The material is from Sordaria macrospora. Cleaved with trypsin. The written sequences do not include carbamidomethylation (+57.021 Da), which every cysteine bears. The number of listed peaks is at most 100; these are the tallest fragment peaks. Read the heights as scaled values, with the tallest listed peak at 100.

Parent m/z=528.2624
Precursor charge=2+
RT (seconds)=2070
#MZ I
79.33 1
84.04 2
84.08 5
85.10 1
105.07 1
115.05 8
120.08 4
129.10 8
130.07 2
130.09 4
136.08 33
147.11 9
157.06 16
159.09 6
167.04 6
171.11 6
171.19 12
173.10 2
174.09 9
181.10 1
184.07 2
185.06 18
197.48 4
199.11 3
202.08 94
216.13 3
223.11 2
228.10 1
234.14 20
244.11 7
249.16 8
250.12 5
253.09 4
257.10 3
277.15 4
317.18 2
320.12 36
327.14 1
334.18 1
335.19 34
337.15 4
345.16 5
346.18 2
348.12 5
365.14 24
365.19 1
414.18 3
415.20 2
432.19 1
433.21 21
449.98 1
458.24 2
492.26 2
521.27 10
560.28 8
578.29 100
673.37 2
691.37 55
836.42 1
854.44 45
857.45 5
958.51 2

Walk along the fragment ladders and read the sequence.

The neutral mass is 1054.510 Da for the 2+ precursor at m/z 528.2624.

y series, reading in from the C-terminus, initial value water plus a proton (19.018):
y1 147.11: +128.09 = K
y2 234.14: +87.03 = S
y3 335.19: +101.05 = T
y4 521.27: +186.08 = W
y5 578.29: +57.02 = G
y6 691.37: +113.08 = L/I
y7 854.44: +163.07 = Y
From the last y ion to the intact peptide (MH+): 201.08 = perhaps N + S (order unknown)

b-ion series, N-terminus onward, starting at 1.007 (a proton):
b2 202.08: +201.07 = perhaps N + S (order unknown)
b3 365.14: +163.06 = Y

From these steps alone: [gap 201.07]YLGWTSK. Any L could be I.

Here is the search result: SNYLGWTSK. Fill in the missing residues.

SN accounts for the 201.07 gap (calc. 201.075).
Total: 1054.508 Da calculated, 1054.510 Da from the precursor.

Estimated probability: 99%
Annotated peaks: y5 at 578.29, b2 at 202.08, y6 at 691.37, y7 at 854.44, y3 at 335.19, Imm-Y at 136.08, b3 at 365.14, y2 at 234.14, b2-NH3 at 185.06, y4 at 521.27, y1 at 147.11, a2 at 174.09, y1-H2O at 129.10, internal-YL-CO at 249.16, y5-H2O at 560.28, internal-GW at 244.11, Imm-W at 159.09, internal-LG at 171.11, b3-NH3 at 348.12, Imm-K-NH3 at 84.08, internal-GWT at 345.16, y1-NH3 at 130.09, a3 at 337.15, internal-YL at 277.15, y2-H2O at 216.13, internal-LGWT at 458.24, b2-H2O at 184.07, y6-H2O at 673.37, y3-H2O at 317.18, internal-YLG at 334.18, internal-GWT-H2O at 327.14, internal-GWTS at 432.19